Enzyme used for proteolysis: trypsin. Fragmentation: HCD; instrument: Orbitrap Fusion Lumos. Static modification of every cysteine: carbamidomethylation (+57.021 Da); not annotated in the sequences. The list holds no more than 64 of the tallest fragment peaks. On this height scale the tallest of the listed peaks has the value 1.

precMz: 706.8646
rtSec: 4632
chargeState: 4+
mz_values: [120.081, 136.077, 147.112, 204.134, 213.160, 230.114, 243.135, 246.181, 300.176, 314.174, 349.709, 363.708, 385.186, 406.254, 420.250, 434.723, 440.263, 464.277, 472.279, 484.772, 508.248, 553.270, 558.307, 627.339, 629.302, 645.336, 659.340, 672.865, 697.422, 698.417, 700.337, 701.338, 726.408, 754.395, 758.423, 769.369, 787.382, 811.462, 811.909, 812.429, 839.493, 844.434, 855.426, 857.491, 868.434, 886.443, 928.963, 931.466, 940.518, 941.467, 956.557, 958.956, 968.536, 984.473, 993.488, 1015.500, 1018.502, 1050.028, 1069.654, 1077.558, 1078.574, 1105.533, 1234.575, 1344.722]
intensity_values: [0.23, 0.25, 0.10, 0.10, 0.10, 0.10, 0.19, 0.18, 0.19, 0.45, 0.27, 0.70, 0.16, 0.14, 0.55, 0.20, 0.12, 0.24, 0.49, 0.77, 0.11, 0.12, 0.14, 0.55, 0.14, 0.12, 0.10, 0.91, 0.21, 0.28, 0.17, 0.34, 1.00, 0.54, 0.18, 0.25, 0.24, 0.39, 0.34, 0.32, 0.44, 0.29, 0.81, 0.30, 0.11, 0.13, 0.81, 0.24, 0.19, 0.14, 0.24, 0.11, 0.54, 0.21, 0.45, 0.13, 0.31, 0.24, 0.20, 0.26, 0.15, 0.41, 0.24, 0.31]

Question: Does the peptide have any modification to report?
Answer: No modification to report.

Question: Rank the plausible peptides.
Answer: GRHLYVLEFSDYPGIHEPLEPEVK (firm)

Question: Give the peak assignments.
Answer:
| m/z | ion |
|---|---|
| 120.08 | immonium F |
| 136.08 | immonium Y |
| 147.11 | y1 |
| 213.16 | internal VL |
| 243.14 | internal LE |
| 246.18 | y2 |
| 314.17 | b5^2 |
| 363.71 | b6^2 |
| 420.25 | b7^2 |
| 464.28 | b4 |
| 472.28 | y4 |
| 484.77 | b8^2 |
| 558.31 | b9^2 |
| 627.34 | b5 |
| 659.34 | b11^2 |
| 672.87 | y12^2 |
| 698.42 | a6 |
| 726.41 | b6 |
| 754.40 | y13^2 |
| 811.46 | y7 |
| 811.91 | y14^2 |
| 839.49 | b7 |
| 855.43 | y15^2 |
| 928.96 | y16^2 |
| 968.54 | b8 |
| 984.47 | y17-H2O^2 |
| 993.49 | y17^2 |
| 1050.03 | y18^2 |
| 1077.56 | y9 |
| 1344.72 | y12 |
Looks chimeric with: HTFSGVASVESSSGEAFHVGK [z=3] - y2 204.13, y4 440.26, b8 787.38, y8 844.43, b9 886.44, y9 931.47, y10 1018.50, y11 1105.53, y12 1234.58